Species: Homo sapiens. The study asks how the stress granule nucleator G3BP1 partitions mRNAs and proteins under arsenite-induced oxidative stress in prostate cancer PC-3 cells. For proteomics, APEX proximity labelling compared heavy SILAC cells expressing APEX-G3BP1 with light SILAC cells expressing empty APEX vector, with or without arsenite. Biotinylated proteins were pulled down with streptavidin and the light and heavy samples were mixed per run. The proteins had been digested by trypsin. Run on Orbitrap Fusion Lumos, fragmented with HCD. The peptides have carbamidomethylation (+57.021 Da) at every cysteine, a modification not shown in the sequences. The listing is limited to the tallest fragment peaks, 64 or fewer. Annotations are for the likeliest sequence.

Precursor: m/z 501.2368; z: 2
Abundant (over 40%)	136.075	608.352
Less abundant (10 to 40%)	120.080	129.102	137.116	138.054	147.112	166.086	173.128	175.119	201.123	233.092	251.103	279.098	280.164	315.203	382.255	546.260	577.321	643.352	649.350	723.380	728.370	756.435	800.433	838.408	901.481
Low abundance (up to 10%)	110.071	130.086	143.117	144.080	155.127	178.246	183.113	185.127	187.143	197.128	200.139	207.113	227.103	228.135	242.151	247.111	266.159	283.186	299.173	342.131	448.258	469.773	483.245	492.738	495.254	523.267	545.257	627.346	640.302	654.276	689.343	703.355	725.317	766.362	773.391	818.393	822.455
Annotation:
  155.127 y1 +K[+8.0142]
  283.186 y2 +Q
  382.255 y3 +V
  608.352 y5 +PE
  723.380 y6 +D
  838.408 y7 +D
  279.098 b2 +YD
  137.116 y1-H2O
  266.159 y2-NH3
  251.103 a2
  342.131 internal-DPE
  136.075 imm(Y)
Putative peptide: YDDPEVQK[+8.0142] 0.99
Mods: a heavy SILAC label on K8; Molecular formula: C37[13C]6H64N8[15N]2O17; Precursor error: -0.2 ppm; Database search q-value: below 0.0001; Protein match: Stress-70 protein, mitochondrial (HSPA9, P38646); Location: 128-135; Species: Homo sapiens